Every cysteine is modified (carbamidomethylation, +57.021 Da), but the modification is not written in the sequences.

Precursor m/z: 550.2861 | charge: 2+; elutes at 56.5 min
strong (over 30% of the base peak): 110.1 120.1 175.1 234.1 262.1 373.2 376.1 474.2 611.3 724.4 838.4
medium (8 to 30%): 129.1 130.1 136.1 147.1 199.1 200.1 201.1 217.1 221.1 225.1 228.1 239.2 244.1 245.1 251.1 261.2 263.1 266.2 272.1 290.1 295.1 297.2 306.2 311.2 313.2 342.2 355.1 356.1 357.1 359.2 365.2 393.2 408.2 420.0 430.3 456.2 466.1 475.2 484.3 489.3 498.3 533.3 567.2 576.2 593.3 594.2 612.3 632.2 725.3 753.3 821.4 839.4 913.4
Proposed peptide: NFNLHTPTR
Confidence: 0.99
Mods: none
Error: +0.6 ppm
Explained intensity: 64%
Cleavages seen: 6 of 8
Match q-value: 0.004
Observed mass: 1098.558 Da
Matched peaks: 175.1 is y1 +R | 373.2 is y3 +PT | 474.2 is y4 +T | 611.3 is y5 +H | 306.2 is y5^2+ | 724.4 is y6 +L | 838.4 is y7 +N | 262.1 is b2 +NF | 376.1 is b3 +N | 489.3 is b4 +L | 356.1 is y3-NH3 | 593.3 is y5-H2O | 821.4 is y7-NH3 | 244.1 is b2-H2O | 245.1 is b2-NH3 | 359.2 is b3-NH3 | 234.1 is a2 | 110.1 is imm H | 120.1 is imm F | 475.2 is y4 13C | 594.2 is y5-H2O 13C | 612.3 is y5 13C | 725.3 is y6 13C | 839.4 is y7 13C

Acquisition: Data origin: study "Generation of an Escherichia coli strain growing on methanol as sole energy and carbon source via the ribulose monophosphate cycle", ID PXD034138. The sample was taken from Escherichia coli. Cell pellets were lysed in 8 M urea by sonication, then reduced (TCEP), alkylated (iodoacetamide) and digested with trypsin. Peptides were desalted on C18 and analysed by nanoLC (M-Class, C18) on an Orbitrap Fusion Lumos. Experimental condition: material: cells. Digestion protease: trypsin. Spectra from Orbitrap Fusion Lumos. Fragment tolerance: 0.5 m/z.